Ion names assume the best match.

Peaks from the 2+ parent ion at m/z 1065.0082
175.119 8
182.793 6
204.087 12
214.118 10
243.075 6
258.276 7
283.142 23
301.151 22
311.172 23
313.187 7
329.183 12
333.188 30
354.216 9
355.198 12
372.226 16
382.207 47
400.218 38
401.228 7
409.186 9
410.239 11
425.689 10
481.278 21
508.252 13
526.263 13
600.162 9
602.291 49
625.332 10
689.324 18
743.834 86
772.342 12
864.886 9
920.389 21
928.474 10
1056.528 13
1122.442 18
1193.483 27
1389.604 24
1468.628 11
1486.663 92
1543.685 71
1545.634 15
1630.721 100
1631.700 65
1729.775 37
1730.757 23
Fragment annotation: y1 +R (175.119), y3 +SA (333.188), y6 +PGD (602.291), y7 +S (689.324), y9 +C(cam)A (920.389), y11 +SD (1122.442), y12 +A (1193.483), y14 +PV (1389.604), y15 +P (1486.663), y15^2 (743.834), y16 +G (1543.685), y16^2 (772.342), y17 +S (1630.721), y18 +V (1729.775), b3 +AAA (214.118), b4 +S (301.151), b5 +V (400.218), b4-H2O (283.142), b5-H2O (382.207), b6-H2O (481.278), b8-H2O (625.332), a5 (372.226), internal AASV (329.183), internal PVAS (355.198)
Putative peptide: AAASVVSGPPVASDC(cam)ASPGDSAR
Match confidence: very strong, 99%
Theoretical neutral mass: 2127.9855 Da
Error: +7.7 ppm
Matched intensity: 74%
Bonds covered: 14 of 22
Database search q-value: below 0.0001
From protein: Caskin-1 (Caskin1, Q6P9K8)
Location: 1347-1369
Protein's organism: Mus musculus
Stretches of unproven order: P10-V11, S13-D14, C15-A16, P18-D20, S21-A22

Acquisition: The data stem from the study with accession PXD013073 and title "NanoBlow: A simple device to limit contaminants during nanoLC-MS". Organism of origin: Mus musculus. Conditions of this sample: material: brain tryptic digest; dose: 100 ng peptide injected. Proteins were subjected to digestion with trypsin. Instrument = Q Exactive; fragmentation = HCD.